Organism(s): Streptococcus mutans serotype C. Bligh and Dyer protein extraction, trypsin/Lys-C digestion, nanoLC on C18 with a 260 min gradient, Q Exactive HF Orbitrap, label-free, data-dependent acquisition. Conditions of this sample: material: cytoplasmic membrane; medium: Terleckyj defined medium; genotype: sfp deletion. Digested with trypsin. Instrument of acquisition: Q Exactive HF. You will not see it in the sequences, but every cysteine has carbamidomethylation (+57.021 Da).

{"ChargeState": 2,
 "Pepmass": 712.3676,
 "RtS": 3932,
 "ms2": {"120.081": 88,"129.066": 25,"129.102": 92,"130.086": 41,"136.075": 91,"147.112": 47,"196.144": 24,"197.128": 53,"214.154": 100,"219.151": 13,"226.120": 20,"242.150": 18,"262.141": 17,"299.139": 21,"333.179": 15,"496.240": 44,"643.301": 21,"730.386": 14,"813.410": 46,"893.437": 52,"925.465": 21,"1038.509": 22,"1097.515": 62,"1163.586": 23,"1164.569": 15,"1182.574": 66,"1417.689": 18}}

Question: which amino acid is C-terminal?
It is lysine (K).

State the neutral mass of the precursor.
The m/z less the proton mass (1.00728), all multiplied by 2, is 1422.721 Da.

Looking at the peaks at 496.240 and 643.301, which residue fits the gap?
Spacing 147.061 -> phenylalanine (F), residue mass 147.068.

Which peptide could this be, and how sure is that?
QISGPQGLFYADK (confidence 0.99)

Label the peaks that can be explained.
  147.11 y1
  262.14 y2
  333.18 y3
  496.24 y4
  643.30 y5
  813.41 y7
  1038.51 y9
  1182.57 y11
  242.15 b2
  129.10 y1-H2O
  130.09 y1-NH3
  1164.57 y11-H2O
  214.15 a2
  226.12 internal PQ
  120.08 Imm-F
  136.08 Imm-Y

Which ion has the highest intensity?
It is a2 at m/z 214.154: the first 2 residues (QI), charge 1+, minus CO.

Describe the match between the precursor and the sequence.
The error is +4.4 ppm relative to the theoretical m/z of 712.3644.

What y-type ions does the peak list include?
y1, y2, y3, y4, y5, y7, y9 and y11.

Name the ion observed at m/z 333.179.
The m/z 333.179 peak is y3, meaning the last 3 residues (ADK), charge 1+.